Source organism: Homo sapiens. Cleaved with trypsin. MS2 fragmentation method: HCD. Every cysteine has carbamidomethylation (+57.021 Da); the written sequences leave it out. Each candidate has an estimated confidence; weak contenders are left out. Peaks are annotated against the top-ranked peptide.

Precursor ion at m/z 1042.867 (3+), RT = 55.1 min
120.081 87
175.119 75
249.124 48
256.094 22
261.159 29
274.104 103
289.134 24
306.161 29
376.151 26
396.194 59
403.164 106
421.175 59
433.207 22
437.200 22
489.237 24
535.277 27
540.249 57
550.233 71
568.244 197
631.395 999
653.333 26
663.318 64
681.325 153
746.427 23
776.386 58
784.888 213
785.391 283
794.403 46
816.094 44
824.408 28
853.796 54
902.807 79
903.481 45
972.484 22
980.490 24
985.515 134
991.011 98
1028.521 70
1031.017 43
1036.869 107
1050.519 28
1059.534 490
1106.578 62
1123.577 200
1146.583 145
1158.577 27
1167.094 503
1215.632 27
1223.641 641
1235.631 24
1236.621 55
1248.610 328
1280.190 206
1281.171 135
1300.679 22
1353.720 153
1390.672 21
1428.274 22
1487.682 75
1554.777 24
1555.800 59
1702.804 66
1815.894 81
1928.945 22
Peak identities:
120.081: imm(F)
175.119: y1
249.124: internal-TF
256.094: b3-H2O
261.159: internal-FI
274.104: b3
396.194: internal-TFF
403.164: b4-H2O
421.175: b4
540.249: a5
550.233: b5-H2O
568.244: b5
631.395: y5
653.333: a6
663.318: b6-H2O
681.325: b6
746.427: y6
776.386: b7-H2O
794.403: b7
824.408: y14++
980.490: y17++
985.515: y26+++
991.011: b18++
1031.017: y18++
1036.869: precursor-H2O+++
1050.519: y19-H2O++
1059.534: y9
1123.577: y20++
1146.583: y10
1158.577: y21-NH3++
1167.094: y21++
1223.641: y22++
1248.610: b23++
1280.190: y23++
1353.720: y24++
1390.672: y12
Call: GDTFFIISKGTVNVTREDSPSEDPVFLR 99%
Source protein: cGMP-dependent protein kinase 1 (PRKG1, Q13976)
Organism: Homo sapiens
Precursor neutral mass: 3125.579 Da